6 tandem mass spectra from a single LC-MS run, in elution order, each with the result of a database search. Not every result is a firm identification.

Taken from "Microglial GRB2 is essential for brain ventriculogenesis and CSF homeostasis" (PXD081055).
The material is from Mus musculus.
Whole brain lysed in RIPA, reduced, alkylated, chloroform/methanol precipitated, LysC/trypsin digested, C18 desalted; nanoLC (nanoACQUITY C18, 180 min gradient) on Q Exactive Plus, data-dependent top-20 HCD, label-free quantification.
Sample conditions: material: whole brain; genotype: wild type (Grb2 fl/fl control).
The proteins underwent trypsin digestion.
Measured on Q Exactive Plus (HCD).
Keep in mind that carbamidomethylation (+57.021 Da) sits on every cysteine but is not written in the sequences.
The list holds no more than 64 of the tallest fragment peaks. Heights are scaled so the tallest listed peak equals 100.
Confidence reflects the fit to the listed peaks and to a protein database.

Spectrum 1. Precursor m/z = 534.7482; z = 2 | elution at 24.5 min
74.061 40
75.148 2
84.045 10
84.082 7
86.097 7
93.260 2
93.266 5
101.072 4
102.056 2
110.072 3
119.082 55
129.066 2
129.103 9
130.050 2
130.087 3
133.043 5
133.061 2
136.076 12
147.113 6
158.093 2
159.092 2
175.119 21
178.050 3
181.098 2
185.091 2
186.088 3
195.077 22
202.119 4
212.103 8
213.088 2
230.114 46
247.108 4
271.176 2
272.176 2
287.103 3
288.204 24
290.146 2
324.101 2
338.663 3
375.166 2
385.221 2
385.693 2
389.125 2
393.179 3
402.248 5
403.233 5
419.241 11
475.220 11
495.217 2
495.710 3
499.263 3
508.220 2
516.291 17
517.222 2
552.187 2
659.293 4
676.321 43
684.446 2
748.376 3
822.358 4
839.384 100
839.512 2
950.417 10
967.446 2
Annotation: y1 +K = 147.113, y7 = 839.384, y9 +AG = 967.446, b3 +TAG = 230.114, y1-H2O = 129.103, y1-NH3 = 130.087, y7-NH3 = 822.358, y9-NH3 = 950.417, b3-H2O = 212.103, a1 = 74.061, a3 = 202.119, imm. K-NH3 = 84.082, imm. W = 159.092
Best match: TAGNGWFGMK [unlikely, 25%]

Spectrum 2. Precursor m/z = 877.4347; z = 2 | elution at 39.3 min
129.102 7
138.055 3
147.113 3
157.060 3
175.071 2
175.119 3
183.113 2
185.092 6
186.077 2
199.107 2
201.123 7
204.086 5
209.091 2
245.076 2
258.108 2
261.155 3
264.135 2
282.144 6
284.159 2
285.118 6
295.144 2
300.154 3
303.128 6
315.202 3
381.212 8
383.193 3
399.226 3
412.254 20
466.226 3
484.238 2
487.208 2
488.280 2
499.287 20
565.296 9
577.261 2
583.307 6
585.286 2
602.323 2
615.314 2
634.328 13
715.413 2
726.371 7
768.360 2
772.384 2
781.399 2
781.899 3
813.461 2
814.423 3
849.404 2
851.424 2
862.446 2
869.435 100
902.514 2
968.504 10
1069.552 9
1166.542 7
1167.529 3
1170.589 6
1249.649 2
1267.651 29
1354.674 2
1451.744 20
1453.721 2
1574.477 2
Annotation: y1 +K = 147.113, y3 +PA = 315.202, y4 +P = 412.254, y5 +S = 499.287, y8 +ASD = 772.384, y9 +P = 869.435, y10 +V = 968.504, y11 +T = 1069.552, y12 +T = 1170.589, y13 +P = 1267.651, y13^2 = 634.328, y14 +S = 1354.674, y15 +P = 1451.744, y15^2 = 726.371, b2 +SS = 175.071, b3 +Q = 303.128, y1-H2O = 129.102, y2-NH3 = 201.123, y9-H2O = 851.424, y13-H2O = 1249.649, y16-H2O^2 = 781.399, b2-H2O = 157.060, b3-H2O = 285.118, int. PS = 185.092, int. PT = 199.107, int. PSP-H2O = 264.135, int. PSP = 282.144, int. PTT = 300.154, int. PSPT = 383.193, int. PTTV = 399.226, int. PSPTT = 484.238, int. PSPTTV = 583.307, y16-H2O^2 iso1 = 781.899
Best match: SSQPSPTTVPASDSPPAK [confident, 99%]
Modifications: none
Formula: C74H120N20O29
Precursor mass error: +1.0 ppm
Bond coverage: 13 of 17

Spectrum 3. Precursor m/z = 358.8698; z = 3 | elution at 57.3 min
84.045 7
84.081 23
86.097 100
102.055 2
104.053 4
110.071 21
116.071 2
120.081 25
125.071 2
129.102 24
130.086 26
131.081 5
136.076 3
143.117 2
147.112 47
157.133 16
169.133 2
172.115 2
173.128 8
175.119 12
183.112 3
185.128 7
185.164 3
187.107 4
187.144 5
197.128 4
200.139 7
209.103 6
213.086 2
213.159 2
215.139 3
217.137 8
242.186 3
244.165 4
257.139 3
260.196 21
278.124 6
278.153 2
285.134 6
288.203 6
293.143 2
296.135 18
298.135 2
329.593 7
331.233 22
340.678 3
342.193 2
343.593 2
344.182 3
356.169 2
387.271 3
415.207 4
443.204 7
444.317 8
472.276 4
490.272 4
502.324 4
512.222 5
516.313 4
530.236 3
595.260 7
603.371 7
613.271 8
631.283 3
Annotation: y1 +K = 147.112, y2 +I = 260.196, y3 +A = 331.233, y4 +L = 444.317, b3 +SAH = 296.135, b4 +F = 443.204, b5 +S = 530.236, b6 +T = 631.283, y1-H2O = 129.102, y1-NH3 = 130.086, y2-H2O = 242.186, b3-H2O = 278.124, b5-H2O = 512.222, b6-H2O = 613.271, a2 = 131.081, a4 = 415.207, int. LA-CO = 157.133, int. LA = 185.128, int. TL-CO = 187.144, int. TL-H2O = 197.128, int. AH = 209.103, int. TL = 215.139, int. HF-CO = 257.139, int. HF = 285.134, int. AHF = 356.169, imm. K-NH3 = 84.081, imm. L/I = 86.097, imm. H = 110.071, imm. F = 120.081
Best match: SAHFSTLAIK [confident, 99%]
Modifications: none
Formula: C49H79N13O14
Precursor mass error: +0.6 ppm
Bond coverage: 7 of 9

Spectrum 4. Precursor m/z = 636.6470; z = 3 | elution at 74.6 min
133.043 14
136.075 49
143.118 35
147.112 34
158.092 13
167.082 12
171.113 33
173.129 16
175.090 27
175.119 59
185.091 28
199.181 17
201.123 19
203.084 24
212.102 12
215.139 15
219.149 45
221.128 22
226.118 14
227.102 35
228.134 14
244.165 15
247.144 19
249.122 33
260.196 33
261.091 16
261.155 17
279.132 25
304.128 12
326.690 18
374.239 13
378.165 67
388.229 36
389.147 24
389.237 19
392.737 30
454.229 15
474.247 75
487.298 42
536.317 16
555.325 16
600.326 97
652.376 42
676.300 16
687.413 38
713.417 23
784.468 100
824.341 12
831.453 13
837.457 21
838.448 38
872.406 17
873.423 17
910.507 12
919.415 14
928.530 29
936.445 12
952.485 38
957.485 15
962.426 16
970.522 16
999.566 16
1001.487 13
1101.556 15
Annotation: y1 +R = 175.119, y4 +AAA = 388.229, y5 +V = 487.298, y7 +SL = 687.413, y8 +P = 784.468, y8^2 = 392.737, y11 +AGS = 999.566, b2 +FV = 247.144, y1-NH3 = 158.092, y10-H2O = 910.507, a2 = 219.149, imm. C(cam) = 133.043
Best match: FVTDQSACAGSPSLVAAAR [probable, 90%]
Modifications: only the fixed ones
Formula: C80H130N24O28S
Precursor mass error: -0.8 ppm
Bond coverage: 7 of 18

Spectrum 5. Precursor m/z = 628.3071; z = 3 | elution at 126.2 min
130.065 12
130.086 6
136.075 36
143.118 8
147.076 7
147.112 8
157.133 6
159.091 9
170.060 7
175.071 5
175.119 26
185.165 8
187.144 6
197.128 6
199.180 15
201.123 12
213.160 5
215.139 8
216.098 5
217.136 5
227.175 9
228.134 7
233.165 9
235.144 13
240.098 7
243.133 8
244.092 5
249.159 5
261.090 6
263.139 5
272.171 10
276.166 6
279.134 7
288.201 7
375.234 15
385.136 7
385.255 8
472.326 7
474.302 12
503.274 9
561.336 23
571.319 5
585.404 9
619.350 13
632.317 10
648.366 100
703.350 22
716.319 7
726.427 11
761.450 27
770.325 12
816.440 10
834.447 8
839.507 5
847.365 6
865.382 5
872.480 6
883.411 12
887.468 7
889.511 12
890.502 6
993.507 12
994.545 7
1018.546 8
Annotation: y1 +R = 175.119, y2 +T = 276.166, y3 +V = 375.234, y4 +V = 474.302, y5 +S = 561.336, y6 +S = 648.366, y7 +I = 761.450, y8 +Q = 889.511, y9 +E = 1018.546, b2 +SS = 175.071, y8-NH3 = 872.480, b3-H2O = 244.092, b8-H2O = 716.319, b9-H2O = 847.365, a2 = 147.076
Best match: SSSSQGSLMEQISSVVTR [probable, 90%]
Modifications: none
Formula: C75H131N23O31S
Precursor mass error: -5.7 ppm
Bond coverage: 10 of 17

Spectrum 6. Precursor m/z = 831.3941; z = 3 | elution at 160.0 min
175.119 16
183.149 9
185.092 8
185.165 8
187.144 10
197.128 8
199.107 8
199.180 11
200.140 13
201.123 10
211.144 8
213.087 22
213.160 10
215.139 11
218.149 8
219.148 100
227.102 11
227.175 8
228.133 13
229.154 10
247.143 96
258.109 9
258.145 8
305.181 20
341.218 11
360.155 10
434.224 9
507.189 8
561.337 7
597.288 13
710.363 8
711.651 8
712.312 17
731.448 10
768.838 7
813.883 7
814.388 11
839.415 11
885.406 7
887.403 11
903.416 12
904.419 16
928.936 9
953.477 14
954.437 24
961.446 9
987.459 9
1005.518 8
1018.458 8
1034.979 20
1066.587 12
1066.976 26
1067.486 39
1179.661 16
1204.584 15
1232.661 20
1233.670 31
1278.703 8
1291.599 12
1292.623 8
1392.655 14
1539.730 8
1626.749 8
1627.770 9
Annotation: y2 +AK = 218.149, y3 +S = 305.181, y4 +E = 434.224, y5 +Y = 597.288, y6 +L = 710.363, y7 +E = 839.415, y8 +D = 954.437, y10 +HI = 1204.584, y11 +S = 1291.599, y12 +T = 1392.655, y13 +F = 1539.730, y14 +S = 1626.749, y14^2 = 813.883, y15^2 +M(+15.99) = 887.403, y17^2 +DF = 1018.458, y18^2 +P = 1066.976, y18^3 = 711.651, b2 +FV = 247.143, y2-H2O = 200.140, y2-NH3 = 201.123, y18-CH4SO^2 = 1034.979, a2 = 219.148, int. IP-CO = 183.149, int. PD-CO = 185.092, int. VI-CO = 185.165, int. IP = 211.144, int. PD = 213.087, int. VI = 213.160, int. PDF = 360.155, int. PDFM(+15.99) = 507.189, y14^2 iso1 = 814.388, y18^2 iso1 = 1067.486
Best match: FVIPDFM(+15.99)SFTSHIDELYESAK [confident, 99%]
Modifications: oxidation on M7
Formula: C115H166N24O36S
Precursor mass error: -0.5 ppm
Bond coverage: 16 of 20
Probably co-isolated: QEIFQEQLAAVPEFQGLGPLFK [z=3] - b2 = 258.109, y5 = 561.337, y7 = 731.448, b7 = 903.416, y11 = 1232.661